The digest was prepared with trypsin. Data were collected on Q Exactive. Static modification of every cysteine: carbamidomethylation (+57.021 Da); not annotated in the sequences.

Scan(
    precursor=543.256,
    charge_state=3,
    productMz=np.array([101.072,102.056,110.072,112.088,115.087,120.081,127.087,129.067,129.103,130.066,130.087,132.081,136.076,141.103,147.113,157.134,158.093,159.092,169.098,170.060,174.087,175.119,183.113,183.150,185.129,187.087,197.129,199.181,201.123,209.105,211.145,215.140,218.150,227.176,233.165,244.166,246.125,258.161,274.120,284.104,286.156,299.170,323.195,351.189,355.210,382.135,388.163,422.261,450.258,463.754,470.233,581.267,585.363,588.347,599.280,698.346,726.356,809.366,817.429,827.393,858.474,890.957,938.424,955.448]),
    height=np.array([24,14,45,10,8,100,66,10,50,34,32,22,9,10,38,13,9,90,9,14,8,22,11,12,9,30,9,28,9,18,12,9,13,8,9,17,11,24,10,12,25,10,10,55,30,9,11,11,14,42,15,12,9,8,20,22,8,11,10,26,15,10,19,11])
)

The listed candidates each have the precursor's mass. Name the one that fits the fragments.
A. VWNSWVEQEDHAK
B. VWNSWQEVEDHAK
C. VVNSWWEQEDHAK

The peptide is VWNSWQEVEDHAK (B). Count the b and y ions that match: 7 for A, 9 for B and 5 for C.

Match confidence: secure
Ions assigned:
- 101.072: imm Q
- 102.056: imm E
- 110.072: imm H
- 129.103: y1-H2O
- 130.087: y1-NH3
- 147.113: y1
- 159.092: imm W
- 201.123: y2-NH3
- 218.150: y2
- 258.161: a2
- 286.156: b2
- 355.210: y3
- 382.135: int(EDH)
- 388.163: int(WNS)
- 470.233: y4
- 581.267: y5-H2O
- 599.280: y5
- 698.346: y6
- 827.393: y7
- 938.424: y8-NH3
- 955.448: y8